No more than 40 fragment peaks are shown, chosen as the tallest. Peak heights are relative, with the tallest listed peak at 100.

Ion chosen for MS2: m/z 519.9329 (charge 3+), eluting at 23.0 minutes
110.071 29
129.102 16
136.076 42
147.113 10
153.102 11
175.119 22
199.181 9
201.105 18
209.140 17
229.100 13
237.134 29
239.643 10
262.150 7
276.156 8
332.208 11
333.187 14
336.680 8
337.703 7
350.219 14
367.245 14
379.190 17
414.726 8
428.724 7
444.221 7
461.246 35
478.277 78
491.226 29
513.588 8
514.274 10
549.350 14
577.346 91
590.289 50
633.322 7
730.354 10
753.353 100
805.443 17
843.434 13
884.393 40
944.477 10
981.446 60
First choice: HVLQVPMYEQASR (prob. 99%)
Mods: none | Monoisotopic mass: 1556.7769 Da | Explained intensity: 82% | Neutral mass: 1556.777 Da | Residues whose order the peaks leave open: H1-V2
Fragment ions: 753.353 is y6, 577.346 is b5, 478.277 is b4, 981.446 is y8, 590.289 is y5, 136.076 is immonium Y, 884.393 is y7, 461.246 is y4, 491.226 is y8++, 237.134 is b2, 110.071 is immonium H, 175.119 is y1, 201.105 is int. PM-CO, 805.443 is b7, 209.140 is a2, 333.187 is y3, 549.350 is a5, 350.219 is b3, 229.100 is int. PM, 332.208 is b3-H2O, 239.643 is b4++, 444.221 is y4-NH3, 337.703 is b6++, 262.150 is y2

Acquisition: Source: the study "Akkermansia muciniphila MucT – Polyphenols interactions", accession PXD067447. The analysed material came from Akkermansia muciniphila ATCC BAA-835. Conditions of this sample: strain: MucT (ATCC BAA-835); material: cells; medium: basal medium; treatment: vehicle control; time: 12 h. The peptides come from proteins digested with trypsin. Peptides were fragmented with HCD and the spectra were recorded on Orbitrap Exploris 480.